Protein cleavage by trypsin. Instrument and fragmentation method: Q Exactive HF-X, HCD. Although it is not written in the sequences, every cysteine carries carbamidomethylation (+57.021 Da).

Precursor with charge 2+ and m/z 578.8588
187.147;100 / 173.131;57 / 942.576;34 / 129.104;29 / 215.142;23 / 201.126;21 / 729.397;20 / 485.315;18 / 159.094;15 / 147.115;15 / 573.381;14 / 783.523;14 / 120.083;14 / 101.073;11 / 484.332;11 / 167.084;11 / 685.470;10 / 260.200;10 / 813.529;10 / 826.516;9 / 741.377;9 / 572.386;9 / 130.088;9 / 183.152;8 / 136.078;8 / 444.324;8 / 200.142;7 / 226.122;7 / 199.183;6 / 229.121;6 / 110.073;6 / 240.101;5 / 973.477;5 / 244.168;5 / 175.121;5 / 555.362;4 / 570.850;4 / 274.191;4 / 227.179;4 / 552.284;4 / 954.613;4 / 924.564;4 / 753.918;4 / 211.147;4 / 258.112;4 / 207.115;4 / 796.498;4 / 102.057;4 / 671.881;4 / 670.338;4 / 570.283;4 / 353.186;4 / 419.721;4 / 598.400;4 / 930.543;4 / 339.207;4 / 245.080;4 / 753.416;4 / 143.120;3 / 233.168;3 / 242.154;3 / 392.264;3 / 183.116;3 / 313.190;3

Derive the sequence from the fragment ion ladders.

The neutral mass is 1155.703 Da for the 2+ precursor at m/z 578.8588.

y series from the C-terminal end, starting value H2O + H+ (19.018):
y1 147.115: +128.097 = K
y2 260.200: +113.085 = L/I
y4 444.324: +184.124 = a mass that would fit A + L/I
y5 572.386: +128.062 = Q
y6 685.470: +113.084 = L/I
y7 813.529: +128.059 = Q
y8 942.576: +129.047 = E
From the final y ion to the full peptide (MH+): 214.13 = a mass that would fit L/I + T

That gives [214.13 Da]EQLQ[184.124 Da]LK; these steps do not settle the rest. L stands for leucine or isoleucine, which have the same mass.

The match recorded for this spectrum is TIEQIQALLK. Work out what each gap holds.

TI accounts for the 214.13 gap (calc. 214.132).
AL accounts for the 184.124 gap (calc. 184.121).
Its calculated mass is 1155.686 Da, and the precursor gives 1155.703.

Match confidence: 0.99
Fragment assignments: 101.073 (Imm-Q) | 102.057 (Imm-E) | 129.104 (y1-H2O) | 130.088 (y1-NH3) | 147.115 (y1) | 187.147 (a2) | 215.142 (b2) | 260.200 (y2) | 313.190 (int(IQA)) | 444.324 (y4) | 555.362 (y5-NH3) | 572.386 (y5) | 685.470 (y6) | 796.498 (y7-NH3) | 813.529 (y7) | 924.564 (y8-H2O) | 942.576 (y8)